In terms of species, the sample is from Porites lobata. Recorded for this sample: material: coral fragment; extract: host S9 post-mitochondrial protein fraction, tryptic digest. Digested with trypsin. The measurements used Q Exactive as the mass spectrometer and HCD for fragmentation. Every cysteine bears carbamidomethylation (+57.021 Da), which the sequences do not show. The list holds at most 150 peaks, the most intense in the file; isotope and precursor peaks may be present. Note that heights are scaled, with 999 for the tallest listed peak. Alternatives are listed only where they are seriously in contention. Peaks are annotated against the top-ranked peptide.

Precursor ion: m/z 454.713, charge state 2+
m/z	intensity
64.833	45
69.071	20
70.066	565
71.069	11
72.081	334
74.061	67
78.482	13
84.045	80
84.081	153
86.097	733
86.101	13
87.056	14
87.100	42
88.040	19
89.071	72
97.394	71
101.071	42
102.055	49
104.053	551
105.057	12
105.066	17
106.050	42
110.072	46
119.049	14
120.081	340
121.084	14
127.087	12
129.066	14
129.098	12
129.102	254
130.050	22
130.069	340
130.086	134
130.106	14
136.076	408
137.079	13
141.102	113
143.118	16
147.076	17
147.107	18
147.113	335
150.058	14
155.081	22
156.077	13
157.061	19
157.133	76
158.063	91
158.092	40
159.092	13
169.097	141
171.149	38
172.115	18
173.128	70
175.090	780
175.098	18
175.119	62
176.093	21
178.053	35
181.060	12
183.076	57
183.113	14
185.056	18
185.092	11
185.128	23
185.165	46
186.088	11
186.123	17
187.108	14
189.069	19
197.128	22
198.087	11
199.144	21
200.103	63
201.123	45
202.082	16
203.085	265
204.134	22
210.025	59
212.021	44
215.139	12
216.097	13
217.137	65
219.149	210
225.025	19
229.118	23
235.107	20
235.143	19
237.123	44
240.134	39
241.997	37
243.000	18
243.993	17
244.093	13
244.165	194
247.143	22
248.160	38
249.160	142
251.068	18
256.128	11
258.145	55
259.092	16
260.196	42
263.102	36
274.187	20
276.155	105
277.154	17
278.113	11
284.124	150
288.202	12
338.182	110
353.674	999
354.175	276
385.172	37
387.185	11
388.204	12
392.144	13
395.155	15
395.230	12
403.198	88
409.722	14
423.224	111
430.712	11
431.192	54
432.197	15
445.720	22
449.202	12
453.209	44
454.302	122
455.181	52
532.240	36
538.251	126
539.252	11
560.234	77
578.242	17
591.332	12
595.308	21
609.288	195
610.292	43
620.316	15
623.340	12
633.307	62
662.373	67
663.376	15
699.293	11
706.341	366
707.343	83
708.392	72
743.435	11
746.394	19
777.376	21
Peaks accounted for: y1 +K = 147.113 | y2 +E = 276.155 | y3 +F = 423.224 | y4 +D = 538.251 | y5 +A = 609.288 | y6 +P = 706.341 | y6^2+ = 353.674 | y7 +A = 777.376 | b2 +MA = 203.085 | y1-H2O = 129.102 | y1-NH3 = 130.086 | y2-H2O = 258.145 | a2 = 175.090 | int. AP-CO = 141.102 | int. AP = 169.097 | int. DF-CO = 235.107 | int. APA = 240.134 | int. DF = 263.102 | int. PAD = 284.124 | int. DFE = 392.144 | int. PADF = 431.192 | int. PADFE = 560.234 | immonium P = 70.066 | immonium E-H2O = 84.045 | immonium K-NH3 = 84.081 | immonium D = 88.040 | immonium E = 102.055 | immonium M = 104.053 | immonium F = 120.081 | immonium P isotope = 71.069 | immonium M isotope = 105.057 | immonium F isotope = 121.084 | a2 isotope = 176.093 | y6^2+ isotope = 354.175 | int. PADF isotope = 432.197 | y4 isotope = 539.252 | y5 isotope = 610.292 | y6 isotope = 707.343
Interpretation: MAPADFEK
Conf.: firm
Modifications: none
Chemical formula: C40H61N9O13S
Theoretical neutral mass: 907.4110 Da
Backbone bonds with an ion: 7 of 7
Protein: E1 ubiquitin-activating enzyme (PLOB_00023557, A0ABN8NMJ7)
Taxon: Porites lobata
Measured neutral mass: 907.411 Da
Order taken from the database: none